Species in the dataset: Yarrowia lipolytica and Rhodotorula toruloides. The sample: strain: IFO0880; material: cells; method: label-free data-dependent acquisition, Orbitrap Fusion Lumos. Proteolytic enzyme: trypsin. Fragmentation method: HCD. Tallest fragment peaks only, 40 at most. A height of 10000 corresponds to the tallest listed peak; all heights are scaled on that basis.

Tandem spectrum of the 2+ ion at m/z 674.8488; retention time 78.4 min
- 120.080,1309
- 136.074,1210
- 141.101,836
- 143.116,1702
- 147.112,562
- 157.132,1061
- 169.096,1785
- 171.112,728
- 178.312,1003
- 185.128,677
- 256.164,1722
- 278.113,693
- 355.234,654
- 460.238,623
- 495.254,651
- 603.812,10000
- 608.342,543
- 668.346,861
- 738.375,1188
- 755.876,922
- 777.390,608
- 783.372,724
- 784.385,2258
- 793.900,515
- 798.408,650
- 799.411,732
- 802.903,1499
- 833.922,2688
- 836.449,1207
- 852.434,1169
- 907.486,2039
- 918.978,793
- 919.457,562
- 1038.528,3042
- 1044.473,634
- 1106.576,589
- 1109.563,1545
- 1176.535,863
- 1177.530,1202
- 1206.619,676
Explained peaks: 147.112 y1 +K; 495.254 y5; 608.342 y6 +L; 836.449 y8 +DL; 907.486 y9 +A; 1038.528 y10 +M; 1109.563 y11 +A; 1206.619 y12 +P; 603.812 y12++; 141.101 internal AP-CO; 169.096 internal AP; 120.080 imm. F
Peptide call: AAPAMADLLFGSGK (confidence 99%)
Modified residues: none
Formula: C60H97N15O18S
Theoretical neutral mass: 1347.6857 Da
Error: -1.9 ppm
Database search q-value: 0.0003